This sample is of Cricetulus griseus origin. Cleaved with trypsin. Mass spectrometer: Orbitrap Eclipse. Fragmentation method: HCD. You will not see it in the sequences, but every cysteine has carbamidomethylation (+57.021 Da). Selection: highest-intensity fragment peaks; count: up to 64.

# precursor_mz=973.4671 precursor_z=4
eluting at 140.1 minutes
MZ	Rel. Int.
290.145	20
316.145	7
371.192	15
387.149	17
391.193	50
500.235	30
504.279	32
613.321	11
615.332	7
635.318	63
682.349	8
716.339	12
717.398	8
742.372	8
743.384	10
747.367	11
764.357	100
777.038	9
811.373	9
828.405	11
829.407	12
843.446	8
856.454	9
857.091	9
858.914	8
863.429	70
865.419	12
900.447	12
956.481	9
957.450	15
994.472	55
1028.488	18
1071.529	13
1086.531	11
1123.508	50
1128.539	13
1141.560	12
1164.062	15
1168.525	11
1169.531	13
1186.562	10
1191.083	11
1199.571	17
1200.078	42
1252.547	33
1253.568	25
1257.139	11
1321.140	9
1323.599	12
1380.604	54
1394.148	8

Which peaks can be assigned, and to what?
290.145 (y2 +DR), 391.193 (y3 +T), 504.279 (y4 +L), 635.318 (y5 +M), 764.357 (y6 +E), 863.429 (y7 +V), 994.472 (y8 +M), 1123.508 (y9 +E), 1252.547 (y10 +E), 1323.599 (y11 +A), 1380.604 (y12 +G), 371.192 (b3 +LQE), 500.235 (b4 +E), 613.321 (b5 +L), 828.405 (b7 +SQ), 1028.488 (b9 +AE), 1186.562 (b11 +GT), 1128.539 (b20²⁺), 1164.062 (b21²⁺ +A), 1199.571 (b22²⁺ +A), 682.349 (b6-H2O), 811.373 (b7-NH3), 1168.525 (b11-H2O), 1169.531 (b11-NH3), 1191.083 (b22-NH3²⁺), 387.149 (internal QEE), 829.407 (b7 13C), 1200.078 (b22²⁺ 13C)

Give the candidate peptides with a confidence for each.
LQEELSQAEGTIDELKEQVDAALGAEEMVEMLTDR, probability 98%

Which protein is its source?
Dynactin subunit 1 (A0A8C2LRX9), residues 412 to 446 (shared; other genes: 5).

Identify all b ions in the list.
b3, b4, b5, b7, b9, b11, b20, b21 and b22.

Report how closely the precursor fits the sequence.
Compared with the calculated m/z (973.4685), the error amounts to -1.4 ppm.